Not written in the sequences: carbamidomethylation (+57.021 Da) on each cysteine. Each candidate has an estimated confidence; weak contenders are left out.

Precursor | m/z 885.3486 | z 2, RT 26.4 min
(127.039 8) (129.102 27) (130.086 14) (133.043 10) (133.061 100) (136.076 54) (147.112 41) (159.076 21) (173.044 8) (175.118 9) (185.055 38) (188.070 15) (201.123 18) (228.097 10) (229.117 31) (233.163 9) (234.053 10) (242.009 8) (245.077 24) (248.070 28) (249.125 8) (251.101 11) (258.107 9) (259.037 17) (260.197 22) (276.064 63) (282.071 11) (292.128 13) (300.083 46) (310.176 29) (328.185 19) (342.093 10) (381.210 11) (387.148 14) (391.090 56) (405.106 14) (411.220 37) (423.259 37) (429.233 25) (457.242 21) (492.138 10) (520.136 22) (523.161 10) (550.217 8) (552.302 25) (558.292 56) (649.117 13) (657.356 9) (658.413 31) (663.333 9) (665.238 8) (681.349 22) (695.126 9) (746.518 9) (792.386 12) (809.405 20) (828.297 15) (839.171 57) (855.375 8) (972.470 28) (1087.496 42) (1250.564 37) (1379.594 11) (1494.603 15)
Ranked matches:
1. DCDEYDYQEEYLK | 99%
Modified residues: only the fixed ones
Chemical formula: C76H104N16O31S
Precursor error: +3.0 ppm
Backbone bonds with an ion: 11 of 12
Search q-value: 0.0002
From protein: AP2 domain transcription factor AP2-I (PF3D7_1007700, Q8IJW6)
Protein's organism: Plasmodium falciparum
Measured neutral mass: 1768.683 Da
Order not shown by the fragments: D1-C2
Matched peaks: b2 (276.06), b3 (391.09), immonium Y (136.08), y8 (1087.50), y1 (147.11), y9 (1250.56), y3 (423.26), y7 (972.47), a2 (248.07), y1-H2O (129.10), y4 (552.30), y2 (260.20), b4 (520.14), y5 (681.35), y6 (809.41), y11 (1494.60), y1-NH3 (130.09), internal-CDE (405.11), internal-QEE (387.15), y6-NH3 (792.39), y10 (1379.59), a4 (492.14), immonium C(cam) (133.04), y5-H2O (663.33), internal-YQEE (550.22)

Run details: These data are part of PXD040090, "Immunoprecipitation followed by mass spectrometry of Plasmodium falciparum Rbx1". Derived from Plasmodium falciparum 3D7. Interaction partners of the Plasmodium falciparum RING-box protein Rbx1 were identified by Myc-Trap immunoprecipitation from parasites episomally expressing myc-tagged PfRbx1. Wild type D10 parasites processed the same way served as the control, with three experiments each. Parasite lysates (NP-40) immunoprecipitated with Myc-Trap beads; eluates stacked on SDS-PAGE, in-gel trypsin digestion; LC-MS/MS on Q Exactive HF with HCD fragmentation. Conditions of this sample: treatment: Myc-Trap immunoprecipitation; extract: anti-Myc immunoprecipitate eluate. Peptides were produced with trypsin as the protease. Acquisition details: instrument Q Exactive HF, fragmentation HCD.